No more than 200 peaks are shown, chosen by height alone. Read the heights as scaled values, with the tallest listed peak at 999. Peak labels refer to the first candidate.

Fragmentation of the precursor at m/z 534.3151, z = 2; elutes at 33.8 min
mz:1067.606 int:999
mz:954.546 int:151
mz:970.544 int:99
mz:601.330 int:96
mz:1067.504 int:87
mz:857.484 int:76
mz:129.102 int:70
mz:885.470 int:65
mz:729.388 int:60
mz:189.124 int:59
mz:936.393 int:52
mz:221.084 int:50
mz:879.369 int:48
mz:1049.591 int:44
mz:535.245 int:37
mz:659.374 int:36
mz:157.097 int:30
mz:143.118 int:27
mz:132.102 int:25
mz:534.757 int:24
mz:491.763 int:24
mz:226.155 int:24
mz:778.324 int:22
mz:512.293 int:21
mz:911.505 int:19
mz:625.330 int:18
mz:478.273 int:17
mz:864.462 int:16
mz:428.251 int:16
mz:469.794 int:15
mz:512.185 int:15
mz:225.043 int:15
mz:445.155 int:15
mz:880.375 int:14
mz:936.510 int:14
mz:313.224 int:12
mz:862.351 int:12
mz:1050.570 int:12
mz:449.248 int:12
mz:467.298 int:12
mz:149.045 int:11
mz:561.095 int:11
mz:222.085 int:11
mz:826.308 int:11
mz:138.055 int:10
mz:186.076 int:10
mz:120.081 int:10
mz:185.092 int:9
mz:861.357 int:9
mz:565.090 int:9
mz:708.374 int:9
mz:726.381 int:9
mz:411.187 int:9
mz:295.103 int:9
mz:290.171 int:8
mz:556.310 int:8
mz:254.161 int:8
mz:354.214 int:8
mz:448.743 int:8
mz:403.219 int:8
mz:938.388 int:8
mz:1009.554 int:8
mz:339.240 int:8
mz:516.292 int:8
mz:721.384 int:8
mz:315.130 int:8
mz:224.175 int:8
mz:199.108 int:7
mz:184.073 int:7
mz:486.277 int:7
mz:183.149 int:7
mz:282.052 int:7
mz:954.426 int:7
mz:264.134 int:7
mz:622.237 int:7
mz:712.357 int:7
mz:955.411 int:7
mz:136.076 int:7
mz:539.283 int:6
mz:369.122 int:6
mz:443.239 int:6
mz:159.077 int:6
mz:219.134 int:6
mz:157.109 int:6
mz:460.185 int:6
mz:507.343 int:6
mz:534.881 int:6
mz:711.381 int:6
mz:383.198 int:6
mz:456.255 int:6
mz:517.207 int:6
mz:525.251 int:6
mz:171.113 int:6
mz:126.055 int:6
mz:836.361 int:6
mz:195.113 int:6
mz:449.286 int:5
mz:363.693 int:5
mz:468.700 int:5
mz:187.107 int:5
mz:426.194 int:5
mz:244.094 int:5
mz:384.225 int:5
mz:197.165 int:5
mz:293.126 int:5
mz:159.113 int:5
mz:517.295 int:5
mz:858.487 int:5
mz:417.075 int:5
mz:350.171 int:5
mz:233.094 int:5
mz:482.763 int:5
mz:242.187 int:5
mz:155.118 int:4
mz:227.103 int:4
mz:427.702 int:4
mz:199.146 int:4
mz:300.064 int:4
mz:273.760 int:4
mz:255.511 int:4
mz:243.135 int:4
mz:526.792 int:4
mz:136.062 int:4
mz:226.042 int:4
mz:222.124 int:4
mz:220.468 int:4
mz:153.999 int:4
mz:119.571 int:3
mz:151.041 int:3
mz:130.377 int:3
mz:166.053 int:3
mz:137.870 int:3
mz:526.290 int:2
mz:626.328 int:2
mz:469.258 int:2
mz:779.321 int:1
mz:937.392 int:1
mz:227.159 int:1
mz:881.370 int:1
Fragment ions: 132.102 = y1 +L | 219.134 = y2 +S | 601.330 = y5 +PER | 729.388 = y6 +Q | 857.484 = y7 +K | 339.240 = b3 +LPK | 467.298 = b4 +Q | 711.381 = y6-H2O | 712.357 = y6-NH3 | 469.258 = y8-NH3++ | 449.286 = b4-H2O | 183.149 = a2 | 858.487 = y7 isotope
Interpretation: LPKQPERSL - confident
PTMs: none | Mass error: +2.0 ppm | Matched intensity: 10% | Bond coverage: 5 of 8 | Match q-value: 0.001 | Protein: Transmembrane protein 127 (TMEM127, O75204) | Location: 23-31 | Organism: Homo sapiens

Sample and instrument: Organism: Homo sapiens. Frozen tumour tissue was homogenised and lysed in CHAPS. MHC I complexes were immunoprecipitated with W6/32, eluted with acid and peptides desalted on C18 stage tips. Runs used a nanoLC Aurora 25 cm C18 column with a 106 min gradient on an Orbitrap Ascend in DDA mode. Experimental condition: material: primary tumor tissue (colon); clinical group: colorectal adenocarcinoma; extract: HLA class I peptides (W6/32 immunoprecipitation). Which protease was used? None; the peptides were measured undigested. Instrument = Orbitrap Ascend.